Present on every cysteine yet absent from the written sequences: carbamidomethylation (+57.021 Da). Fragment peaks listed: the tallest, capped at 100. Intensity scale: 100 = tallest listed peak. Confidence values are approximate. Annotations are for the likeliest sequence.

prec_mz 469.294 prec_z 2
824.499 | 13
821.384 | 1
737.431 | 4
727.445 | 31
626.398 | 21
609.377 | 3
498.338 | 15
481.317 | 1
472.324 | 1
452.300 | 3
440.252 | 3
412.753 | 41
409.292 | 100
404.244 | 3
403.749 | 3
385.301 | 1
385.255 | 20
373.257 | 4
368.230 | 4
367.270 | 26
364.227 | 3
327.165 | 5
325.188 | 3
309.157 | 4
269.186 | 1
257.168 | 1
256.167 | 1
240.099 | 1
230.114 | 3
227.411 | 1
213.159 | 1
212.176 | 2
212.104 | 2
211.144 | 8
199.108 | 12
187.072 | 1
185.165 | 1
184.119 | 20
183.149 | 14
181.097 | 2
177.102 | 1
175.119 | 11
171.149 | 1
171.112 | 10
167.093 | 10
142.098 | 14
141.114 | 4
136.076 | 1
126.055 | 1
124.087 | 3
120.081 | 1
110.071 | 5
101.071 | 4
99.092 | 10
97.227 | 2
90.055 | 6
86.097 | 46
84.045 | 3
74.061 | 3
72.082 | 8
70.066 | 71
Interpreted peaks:
y(1) +R 175.119
y(3) +PL 385.255
y(4) +L 498.338
y(5) +Q 626.398
y(6) +T 727.445
y(6)^2 364.227
y(7) +P 824.499
y(7)^2 412.753
b(2) +LP 211.144
b(4) +TQ 440.252
y(3)-NH3 368.230
y(4)-NH3 481.317
y(5)-NH3 609.377
y(7)-H2O^2 403.749
y(7)-NH3^2 404.244
a(2) 183.149
int(PT-CO) 171.112
int(PT-H2O) 181.097
int(PT) 199.108
int(TQ-H2O) 212.104
int(TQ) 230.114
int(PTQ-H2O) 309.157
int(PTQ) 327.165
immonium P 70.066
immonium T 74.061
immonium Q-NH3 84.045
immonium L/I 86.097
immonium Q 101.071
Top candidate: LPTQLPLR, very high
Modified residues: none
Calculated monoisotopic mass: 936.5757 Da
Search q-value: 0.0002
Protein: Uncharacterized protein (MXAN_0804, Q1DE56)
Residues: 284-291
Neutral mass: 936.573 Da
Order taken from the database: P6-L7

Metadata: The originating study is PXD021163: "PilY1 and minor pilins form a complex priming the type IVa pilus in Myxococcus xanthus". The origin of the sample is Myxococcus xanthus DK 1622. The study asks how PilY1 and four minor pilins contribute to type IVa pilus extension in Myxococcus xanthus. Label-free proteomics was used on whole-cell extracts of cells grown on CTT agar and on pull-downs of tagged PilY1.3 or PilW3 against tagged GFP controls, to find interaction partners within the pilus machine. Sample details: strain: DK1622 derivative. Digested with trypsin. Instrument of acquisition: Q Exactive.